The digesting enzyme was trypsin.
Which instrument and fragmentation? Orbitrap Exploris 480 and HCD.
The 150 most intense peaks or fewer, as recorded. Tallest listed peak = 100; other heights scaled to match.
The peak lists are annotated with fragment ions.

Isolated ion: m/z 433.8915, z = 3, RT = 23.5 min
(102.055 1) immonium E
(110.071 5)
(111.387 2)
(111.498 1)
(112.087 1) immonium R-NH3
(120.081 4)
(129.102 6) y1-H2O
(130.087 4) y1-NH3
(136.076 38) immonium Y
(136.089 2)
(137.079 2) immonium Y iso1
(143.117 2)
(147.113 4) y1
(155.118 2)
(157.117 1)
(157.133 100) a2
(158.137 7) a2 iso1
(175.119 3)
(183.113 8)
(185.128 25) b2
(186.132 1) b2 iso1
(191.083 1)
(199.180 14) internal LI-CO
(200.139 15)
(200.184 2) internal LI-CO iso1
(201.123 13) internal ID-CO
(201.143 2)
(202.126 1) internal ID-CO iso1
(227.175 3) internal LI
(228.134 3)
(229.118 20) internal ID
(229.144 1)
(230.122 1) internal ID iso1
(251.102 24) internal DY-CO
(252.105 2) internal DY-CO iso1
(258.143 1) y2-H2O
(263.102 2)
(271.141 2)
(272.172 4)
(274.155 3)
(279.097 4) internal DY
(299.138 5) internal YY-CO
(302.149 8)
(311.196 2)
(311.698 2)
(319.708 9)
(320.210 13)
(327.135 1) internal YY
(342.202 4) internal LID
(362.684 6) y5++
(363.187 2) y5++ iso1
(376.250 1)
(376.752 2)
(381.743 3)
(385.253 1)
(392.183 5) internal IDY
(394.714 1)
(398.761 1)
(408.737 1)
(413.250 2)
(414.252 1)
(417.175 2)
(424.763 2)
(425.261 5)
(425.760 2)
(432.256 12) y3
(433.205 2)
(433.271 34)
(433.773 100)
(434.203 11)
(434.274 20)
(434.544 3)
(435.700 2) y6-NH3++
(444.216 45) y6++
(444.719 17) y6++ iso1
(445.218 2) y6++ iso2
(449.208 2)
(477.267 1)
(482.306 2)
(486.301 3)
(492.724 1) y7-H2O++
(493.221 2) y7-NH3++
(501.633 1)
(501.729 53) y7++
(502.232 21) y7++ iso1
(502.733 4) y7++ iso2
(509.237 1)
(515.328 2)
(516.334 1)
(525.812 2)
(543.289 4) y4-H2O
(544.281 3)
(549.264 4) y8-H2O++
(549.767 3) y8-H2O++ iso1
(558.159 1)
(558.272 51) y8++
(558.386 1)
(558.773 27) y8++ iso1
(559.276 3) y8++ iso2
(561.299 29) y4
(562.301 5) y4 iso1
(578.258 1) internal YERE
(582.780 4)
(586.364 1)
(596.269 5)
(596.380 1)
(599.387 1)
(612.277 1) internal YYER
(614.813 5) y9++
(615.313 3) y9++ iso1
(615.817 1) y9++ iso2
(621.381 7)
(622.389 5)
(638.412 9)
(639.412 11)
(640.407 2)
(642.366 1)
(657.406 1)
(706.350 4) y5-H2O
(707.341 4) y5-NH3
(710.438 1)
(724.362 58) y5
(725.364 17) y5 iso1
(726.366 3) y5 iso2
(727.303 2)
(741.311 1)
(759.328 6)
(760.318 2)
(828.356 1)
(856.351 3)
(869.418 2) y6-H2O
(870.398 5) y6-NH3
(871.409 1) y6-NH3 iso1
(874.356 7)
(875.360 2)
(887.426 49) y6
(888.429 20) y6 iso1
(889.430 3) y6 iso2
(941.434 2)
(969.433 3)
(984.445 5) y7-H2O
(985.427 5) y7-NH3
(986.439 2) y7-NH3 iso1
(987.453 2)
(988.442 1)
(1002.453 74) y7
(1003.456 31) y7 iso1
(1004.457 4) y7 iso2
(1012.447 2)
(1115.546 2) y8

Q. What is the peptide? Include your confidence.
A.
1. ALIDYYEREK, near certain

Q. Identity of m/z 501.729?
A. m/z 501.729 represents y7++, namely the last 7 residues (DYYEREK), charge 2+.

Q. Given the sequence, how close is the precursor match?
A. The computed m/z is 433.8908; the error is therefore +1.5 ppm.